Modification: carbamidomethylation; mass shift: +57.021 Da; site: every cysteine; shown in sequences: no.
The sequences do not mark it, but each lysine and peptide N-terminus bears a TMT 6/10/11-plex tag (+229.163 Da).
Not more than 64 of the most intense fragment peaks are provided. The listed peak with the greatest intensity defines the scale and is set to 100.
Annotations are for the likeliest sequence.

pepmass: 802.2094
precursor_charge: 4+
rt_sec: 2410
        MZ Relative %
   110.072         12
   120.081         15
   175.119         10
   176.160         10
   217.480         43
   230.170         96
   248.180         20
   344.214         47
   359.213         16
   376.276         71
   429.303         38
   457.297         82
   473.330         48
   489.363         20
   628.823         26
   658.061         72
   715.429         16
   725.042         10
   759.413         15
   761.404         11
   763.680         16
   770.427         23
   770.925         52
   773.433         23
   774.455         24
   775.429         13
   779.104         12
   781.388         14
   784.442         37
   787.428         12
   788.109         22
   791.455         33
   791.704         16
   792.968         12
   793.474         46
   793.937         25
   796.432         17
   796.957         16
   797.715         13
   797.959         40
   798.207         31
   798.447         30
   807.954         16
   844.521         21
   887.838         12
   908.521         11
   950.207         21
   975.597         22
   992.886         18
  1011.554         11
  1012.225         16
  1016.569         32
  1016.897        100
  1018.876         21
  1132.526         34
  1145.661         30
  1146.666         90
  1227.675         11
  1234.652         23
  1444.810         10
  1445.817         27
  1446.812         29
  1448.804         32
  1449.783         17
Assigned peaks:
- immonium F, 120.081
- intact tag, 230.170
- b1, 359.213
- y1, 376.276
- b5-H2O, 773.433
- b14³⁺, 788.109
- b5, 791.455
- y10²⁺, 796.957
- precursor-H2O⁴⁺, 797.715
- precursor-NH3⁴⁺, 797.959
- precursor-NH3⁴⁺ iso1, 798.207
- b10-H2O²⁺, 798.447
- y6, 844.521
- y17³⁺, 887.838
- y11²⁺, 975.597
First choice: ESVVFVQTDKPMYKPGQSVK with a sodium ion in place of a proton (+21.982 Da) (unlocalised) - toss-up

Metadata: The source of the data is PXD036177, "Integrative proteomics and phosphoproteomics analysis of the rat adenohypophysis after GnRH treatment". The origin of the sample is Rattus norvegicus. Adenohypophysis lysed in 8 M urea, reduced, alkylated, trypsin digested, TMT labelled, high-pH reverse-phase fractionated, IMAC phosphopeptide enrichment; EASY-nLC 1200 nanoLC coupled to Q Exactive HF-X, DDA, MaxQuant. Experimental condition: material: adenohypophysis; multiplexed conditions: negative control and GnRH (gonadorelin) treated. Peptides were produced with trypsin as the protease. The data were collected using HCD fragmentation.